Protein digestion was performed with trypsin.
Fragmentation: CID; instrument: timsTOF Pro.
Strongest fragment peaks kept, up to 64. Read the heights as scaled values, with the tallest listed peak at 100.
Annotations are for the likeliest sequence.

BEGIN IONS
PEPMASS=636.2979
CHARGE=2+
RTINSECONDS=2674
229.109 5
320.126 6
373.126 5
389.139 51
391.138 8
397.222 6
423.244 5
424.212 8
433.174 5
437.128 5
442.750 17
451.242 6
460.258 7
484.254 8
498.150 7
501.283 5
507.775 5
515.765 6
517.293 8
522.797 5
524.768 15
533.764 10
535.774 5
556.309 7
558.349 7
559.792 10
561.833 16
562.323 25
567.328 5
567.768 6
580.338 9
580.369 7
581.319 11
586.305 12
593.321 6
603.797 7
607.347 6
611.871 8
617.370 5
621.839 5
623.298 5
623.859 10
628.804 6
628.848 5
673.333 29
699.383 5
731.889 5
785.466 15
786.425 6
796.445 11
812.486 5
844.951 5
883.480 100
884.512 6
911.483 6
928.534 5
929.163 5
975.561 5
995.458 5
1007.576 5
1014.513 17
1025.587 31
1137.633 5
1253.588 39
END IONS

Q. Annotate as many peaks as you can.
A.
b3	389.14
y4	586.31
y5	673.33
y6	786.43
y7	883.48
y8	1014.51

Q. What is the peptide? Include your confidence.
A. C(+57.02)PMPISTYFR (99%)

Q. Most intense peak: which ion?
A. You are looking at y7 at m/z 883.480, which corresponds to the last 7 residues (PISTYFR), charge 1+.

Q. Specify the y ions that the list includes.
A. y4, y5, y6, y7 and y8.

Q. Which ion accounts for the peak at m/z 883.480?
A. m/z 883.480, ion y7, the last 7 residues (PISTYFR), charge 1+.